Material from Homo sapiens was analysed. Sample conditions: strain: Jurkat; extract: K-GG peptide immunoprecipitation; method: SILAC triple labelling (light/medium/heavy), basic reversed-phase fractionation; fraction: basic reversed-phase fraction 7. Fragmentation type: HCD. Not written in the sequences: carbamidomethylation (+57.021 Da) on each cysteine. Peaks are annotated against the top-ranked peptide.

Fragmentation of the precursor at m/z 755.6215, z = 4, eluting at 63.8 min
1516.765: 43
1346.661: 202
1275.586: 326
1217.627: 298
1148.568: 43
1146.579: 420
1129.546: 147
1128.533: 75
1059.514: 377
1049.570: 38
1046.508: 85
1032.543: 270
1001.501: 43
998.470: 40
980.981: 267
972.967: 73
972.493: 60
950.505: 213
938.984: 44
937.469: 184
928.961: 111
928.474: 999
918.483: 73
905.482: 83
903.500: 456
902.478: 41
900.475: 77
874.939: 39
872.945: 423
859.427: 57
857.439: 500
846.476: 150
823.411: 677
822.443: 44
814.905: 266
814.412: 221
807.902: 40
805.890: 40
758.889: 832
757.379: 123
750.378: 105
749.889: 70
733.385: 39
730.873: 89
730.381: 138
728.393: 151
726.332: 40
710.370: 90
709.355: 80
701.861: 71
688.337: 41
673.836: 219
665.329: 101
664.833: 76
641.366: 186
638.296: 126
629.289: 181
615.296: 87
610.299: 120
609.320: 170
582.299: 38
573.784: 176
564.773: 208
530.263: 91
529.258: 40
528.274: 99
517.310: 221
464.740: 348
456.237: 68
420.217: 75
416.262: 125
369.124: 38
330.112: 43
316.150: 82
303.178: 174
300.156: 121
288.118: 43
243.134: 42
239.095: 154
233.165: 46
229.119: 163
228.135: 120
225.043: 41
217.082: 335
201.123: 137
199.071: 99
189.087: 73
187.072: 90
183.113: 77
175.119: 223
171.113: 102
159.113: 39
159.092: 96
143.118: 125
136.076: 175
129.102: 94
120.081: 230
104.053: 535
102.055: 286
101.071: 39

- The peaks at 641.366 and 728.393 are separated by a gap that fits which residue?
  The gap comes to 87.027. The residue that fits is serine (S), residue mass 87.032.

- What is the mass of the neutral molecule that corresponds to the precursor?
  The value is 3018.457 Da, the product of (m/z − 1.00728) and 4.

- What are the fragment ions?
  y7 at 846.476, y8 at 903.500, y9 at 1032.543, y10 at 1146.579, y11 at 1217.627, y11++ at 609.320, y12 at 1346.661, y12++ at 673.836, y13++ at 730.381, y14 at 1516.765, y14++ at 758.889, y15++ at 823.411, y16++ at 872.945, y16+++ at 582.299, y17++ at 937.469, y18++ at 980.981, y19++ at 1046.508, b4 at 528.274, b5 at 641.366, b6 at 728.393, b7 at 857.439, b8 at 928.474, b8++ at 464.740, b9 at 1059.514, b9++ at 530.263, b10++ at 573.784, b11 at 1275.586, b11++ at 638.296, y10-NH3 at 1129.546, y12-H2O++ at 664.833, y12-NH3++ at 665.329, y14-H2O++ at 749.889, y14-NH3++ at 750.378, y15-H2O++ at 814.412, y15-NH3++ at 814.905, y17-NH3++ at 928.961, b6-H2O at 710.370, b7-H2O++ at 420.217, b10-H2O at 1128.533, b10-H2O++ at 564.773, b11-H2O++ at 629.289, a8 at 900.475, int(GL-CO) at 143.118, int(GL) at 171.113, int(LS-H2O) at 183.113, int(EG) at 187.072, int(SE-CO) at 189.087, int(SE-H2O) at 199.071, int(LS) at 201.123, int(SE) at 217.082, int(EV) at 229.119, int(EL) at 243.134, int(SEA) at 288.118, int(EGL) at 300.156, int(SEV) at 316.150, Q immonium at 101.071, E immonium at 102.055, M immonium at 104.053

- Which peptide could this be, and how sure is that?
  LREELSEAMSEVEGLEANEGSKTLQRN
Reliability: 99%

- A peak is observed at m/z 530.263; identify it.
  The peak at m/z 530.263 belongs to b9++, i.e. the first 9 residues (LREELSEAM), charge 2+.

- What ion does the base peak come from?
  The identity of the m/z 928.474 peak is b8: the first 8 residues (LREELSEA), charge 1+.

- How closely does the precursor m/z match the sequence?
  The calculated value is m/z 755.6214, and the resulting error is +0.2 ppm.

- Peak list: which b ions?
  b4, b5, b6, b7, b8, b9, b10 and b11.